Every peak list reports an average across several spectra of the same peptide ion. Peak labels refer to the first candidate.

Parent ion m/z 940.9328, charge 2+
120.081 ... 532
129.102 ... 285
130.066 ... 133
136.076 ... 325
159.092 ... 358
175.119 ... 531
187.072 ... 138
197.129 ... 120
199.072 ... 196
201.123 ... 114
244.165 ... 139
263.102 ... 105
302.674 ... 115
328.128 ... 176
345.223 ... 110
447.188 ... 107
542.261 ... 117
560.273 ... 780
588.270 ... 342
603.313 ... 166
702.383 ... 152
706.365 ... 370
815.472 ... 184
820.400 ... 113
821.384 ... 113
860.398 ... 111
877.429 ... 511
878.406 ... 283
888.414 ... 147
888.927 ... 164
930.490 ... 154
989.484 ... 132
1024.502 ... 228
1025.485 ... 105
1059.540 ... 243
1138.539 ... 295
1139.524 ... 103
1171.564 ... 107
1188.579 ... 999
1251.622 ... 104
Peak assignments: y1 175.119, y3 345.223, y5 603.313, y6 702.383, y7 815.472, y8 930.490, y9 1059.540, y10 1188.579, b2 263.102, y10-17 1171.564, imm F 120.081
Sequence: FDM(+57.02)EIEEDLVEEVAR [90%]; else FDME(+57.02)IEEDLVEEVAR [5%]
Same sequence; the site is what is uncertain.
Modifications: carbamidomethylation on M3
Molecular formula: C80H125N19O31S
Monoisotopic mass: 1879.8510 Da
Intensity explained: 35%
Bond coverage: 9 of 14
Stretches of unproven order: F1-D2, M3-I5, V13-A14

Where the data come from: Species: Escherichia coli. The technique used to fragment the peptides was HCD.